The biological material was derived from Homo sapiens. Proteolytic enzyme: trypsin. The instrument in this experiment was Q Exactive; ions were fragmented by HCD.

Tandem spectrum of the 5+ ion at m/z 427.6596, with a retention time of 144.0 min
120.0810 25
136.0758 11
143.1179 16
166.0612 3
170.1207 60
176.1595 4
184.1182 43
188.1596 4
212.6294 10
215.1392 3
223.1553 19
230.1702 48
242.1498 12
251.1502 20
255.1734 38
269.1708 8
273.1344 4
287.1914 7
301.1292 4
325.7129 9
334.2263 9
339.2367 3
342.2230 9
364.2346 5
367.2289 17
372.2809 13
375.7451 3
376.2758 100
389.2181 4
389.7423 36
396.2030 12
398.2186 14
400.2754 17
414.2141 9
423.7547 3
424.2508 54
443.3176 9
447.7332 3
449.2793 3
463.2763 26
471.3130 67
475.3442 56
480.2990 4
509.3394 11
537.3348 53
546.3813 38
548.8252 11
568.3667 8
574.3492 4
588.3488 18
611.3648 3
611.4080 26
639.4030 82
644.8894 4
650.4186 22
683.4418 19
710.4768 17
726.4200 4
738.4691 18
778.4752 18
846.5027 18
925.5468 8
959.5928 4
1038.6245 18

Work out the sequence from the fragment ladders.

The precursor is at m/z 427.6596, its charge is 5+, and its neutral mass is 2133.262 Da.

From the C-terminus, the y series, with water plus one proton (19.018) as its origin:
y1 376.2758: +357.2580 = K(+229.16)
y2 475.3442: +99.0684 = V
y3 546.3813: +71.0371 = A
y4 683.4418: +137.0605 = H
y5 846.5027: +163.0609 = Y
y6 959.5928: +113.0901 = L/I
The whole peptide (MH+) lies 1174.68 above the last y ion, matching a stretch of undetermined residues

b ladder (N-terminus first), start = proton (1.007):
b1 367.2289: +366.2216 = H with the terminal +229.16
b2 424.2508: +57.0219 = G
b3 537.3348: +113.0840 = L/I
b4 650.4186: +113.0838 = L/I
b5 778.4752: +128.0566 = Q
b6 925.5468: +147.0716 = F
b7 1038.6245: +113.0777 = L/I

Across the two ladders, b 1038.6245 to the complement of y 959.5928: 137.06 = H

With a calculated mass of 2133.262 Da, (+229.16)-HGILQFLHIYHAVK(+229.16) is the matched peptide. Caveat: nothing in these steps tells L from I.

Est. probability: 0.99
Fragment assignments: immonium F (120.0810), immonium Y (136.0758), b_1++ (184.1182), b_2++ (212.6294), internal LH-CO (223.1553), cleaved tag (230.1702), internal LQ (242.1498), internal LH (251.1502), b_3++ (269.1708), internal YH-CO (273.1344), internal YH (301.1292), b_4++ (325.7129), a_1 (339.2367), y_4++ (342.2230), internal LHI (364.2346), b_1 (367.2289), y_1 (376.2758), internal LQF (389.2181), b_5++ (389.7423), internal FLH (398.2186), internal HIY (414.2141), y_5++ (423.7547), b_2 (424.2508), b_6++ (463.2763), y_2 (475.3442), y_6++ (480.2990), a_3 (509.3394), b_3 (537.3348), y_3 (546.3813), y_7++ (548.8252), b_8++ (588.3488), b_9++ (644.8894), b_4 (650.4186), y_4 (683.4418), b_10++ (726.4200), b_5 (778.4752), y_5 (846.5027), b_6 (925.5468), y_6 (959.5928), b_7 (1038.6245)